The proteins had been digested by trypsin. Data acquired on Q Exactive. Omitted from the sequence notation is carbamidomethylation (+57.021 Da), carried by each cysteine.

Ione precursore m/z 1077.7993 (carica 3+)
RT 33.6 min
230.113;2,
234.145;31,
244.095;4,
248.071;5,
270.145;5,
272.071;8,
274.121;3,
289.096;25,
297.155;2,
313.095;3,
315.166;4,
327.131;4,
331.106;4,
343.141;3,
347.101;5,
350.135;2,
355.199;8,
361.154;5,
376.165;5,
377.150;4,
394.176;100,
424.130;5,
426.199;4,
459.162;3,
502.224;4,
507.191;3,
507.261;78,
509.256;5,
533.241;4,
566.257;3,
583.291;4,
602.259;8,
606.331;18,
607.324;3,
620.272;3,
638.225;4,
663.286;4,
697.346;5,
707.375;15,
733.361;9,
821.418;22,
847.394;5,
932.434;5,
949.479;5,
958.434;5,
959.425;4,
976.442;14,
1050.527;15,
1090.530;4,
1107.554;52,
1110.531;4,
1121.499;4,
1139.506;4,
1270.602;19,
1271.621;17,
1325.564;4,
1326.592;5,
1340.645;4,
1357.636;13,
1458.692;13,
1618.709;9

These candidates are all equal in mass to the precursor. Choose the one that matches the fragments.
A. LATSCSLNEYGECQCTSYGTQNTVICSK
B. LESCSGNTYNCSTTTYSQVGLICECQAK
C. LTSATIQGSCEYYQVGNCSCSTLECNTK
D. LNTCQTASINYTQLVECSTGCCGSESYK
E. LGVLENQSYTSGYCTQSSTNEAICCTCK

Answer: A, LATSCSLNEYGECQCTSYGTQNTVICSK. Count of matched b and y ions: 20 for A, 0 for B, 0 for C, 0 for D and 0 for E.

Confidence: 0.99
Assignments:
internal-TQ	230.113
y2	234.145
internal-NE	244.095
internal-SC	248.071
internal-IC	274.121
internal-CQ	289.096
internal-SLN-H2O	297.155
internal-SLN	315.166
internal-CSL-H2O	343.141
internal-GEC	347.101
internal-EYG	350.135
b4-H2O	355.199
internal-CSL	361.154
y3-H2O	376.165
y3-NH3	377.150
y3	394.176
y4	507.261
b5	533.241
b6-H2O	602.259
y5	606.331
b6	620.272
y6	707.375
b7	733.361
y7	821.418
b8	847.394
y8	949.479
b9-H2O	958.434
b9-NH3	959.425
b9	976.442
y9	1050.527
y10-NH3	1090.530
y10	1107.554
b10-H2O	1121.499
b10	1139.506
y11	1270.602
b12	1325.564
y12	1357.636
y13	1458.692
y14	1618.709